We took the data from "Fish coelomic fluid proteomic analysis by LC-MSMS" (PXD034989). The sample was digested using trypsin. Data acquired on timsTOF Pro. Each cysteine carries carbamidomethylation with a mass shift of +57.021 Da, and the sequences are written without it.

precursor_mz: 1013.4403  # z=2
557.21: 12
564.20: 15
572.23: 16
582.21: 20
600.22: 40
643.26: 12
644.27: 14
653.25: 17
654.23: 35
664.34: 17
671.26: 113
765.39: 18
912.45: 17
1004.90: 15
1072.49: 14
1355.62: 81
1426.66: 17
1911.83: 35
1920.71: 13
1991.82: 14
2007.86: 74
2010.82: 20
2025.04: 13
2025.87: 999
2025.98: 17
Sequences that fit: {"NPDGSEAPWCFTSLSAMR": "probable, 90%"}
Chemical formula: C86H128N24O29S2 | Calculated mass: 2024.8720 Da | Cleavages seen: 7 of 17 | Precursor neutral mass: 2024.866 Da | Residues whose order the peaks leave open: P2-E6, P8-W9, S13-R18
Fragment assignments: 664.34 y6 | 765.39 y7 +T | 912.45 y8 +F | 1072.49 y9 +C | 1355.62 y11 +PW | 1426.66 y12 +A | 1911.83 y17 | 600.22 b6 | 671.26 b7 +A | 582.21 b6-H2O | 653.25 b7-H2O | 654.23 b7-NH3 | 572.23 a6 | 643.26 a7 | 2025.87 p